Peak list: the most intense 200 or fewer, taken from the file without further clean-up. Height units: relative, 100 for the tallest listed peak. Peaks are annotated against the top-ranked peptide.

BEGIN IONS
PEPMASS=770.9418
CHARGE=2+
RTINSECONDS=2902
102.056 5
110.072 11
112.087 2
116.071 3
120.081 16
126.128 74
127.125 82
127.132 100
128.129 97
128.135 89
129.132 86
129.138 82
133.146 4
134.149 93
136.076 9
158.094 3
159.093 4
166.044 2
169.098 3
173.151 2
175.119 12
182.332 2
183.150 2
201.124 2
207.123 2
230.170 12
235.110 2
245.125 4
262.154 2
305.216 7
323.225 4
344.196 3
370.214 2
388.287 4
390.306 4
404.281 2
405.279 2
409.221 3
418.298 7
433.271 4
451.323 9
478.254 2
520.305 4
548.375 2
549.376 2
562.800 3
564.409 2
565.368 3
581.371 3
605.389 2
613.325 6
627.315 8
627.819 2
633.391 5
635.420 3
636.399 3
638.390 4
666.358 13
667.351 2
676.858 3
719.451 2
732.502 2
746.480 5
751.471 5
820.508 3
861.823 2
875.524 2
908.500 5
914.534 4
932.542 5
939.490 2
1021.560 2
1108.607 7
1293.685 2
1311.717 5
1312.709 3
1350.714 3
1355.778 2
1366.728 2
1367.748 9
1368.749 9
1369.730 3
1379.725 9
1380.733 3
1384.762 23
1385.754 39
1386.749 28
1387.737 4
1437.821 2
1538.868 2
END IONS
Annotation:
| m/z | ion |
|---|---|
| 102.056 | Imm-E |
| 112.087 | Imm-R-NH3 |
| 120.081 | Imm-F |
| 126.128 | tag reporter |
| 127.125 | tag reporter |
| 127.132 | tag reporter |
| 128.129 | tag reporter |
| 128.135 | tag reporter |
| 129.132 | tag reporter |
| 129.138 | tag reporter |
| 133.146 | tag reporter |
| 134.149 | tag reporter |
| 158.094 | y1-NH3 |
| 175.119 | y1 |
| 245.125 | y2-NH3 |
| 262.154 | y2 |
| 305.216 | tag ion |
| 405.279 | a1 |
| 409.221 | y3 |
| 433.271 | b1 |
| 520.305 | b2 |
| 605.389 | a3 |
| 633.391 | b3 |
| 666.358 | y6 |
| 746.480 | b4 |
| 875.524 | b5 |
| 908.500 | y8 |
| 914.534 | b6-H2O |
| 932.542 | b6 |
| 1021.560 | y9 |
| 1108.607 | y10 |
| 1366.728 | b10 |
Best candidate: (tmtpro)-QSILEGLSFSR 0.99
Modifications: a TMTpro tag on the N-terminus; Monoisotopic mass: 1539.8581 Da; Precursor mass error: +7.1 ppm; From protein: Constitutive coactivator of PPAR-gamma-like protein 1 (FAM120A, Q6A0A9); Location: 838-848; Species: Mus musculus; Precursor neutral mass: 1539.869 Da; Order not shown by the fragments: L7-S8

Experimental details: Sample species: Mus musculus. Sample details: material: medial prefrontal cortex. Proteins were cut into peptides with trypsin. Spectrometer: Orbitrap Fusion Lumos.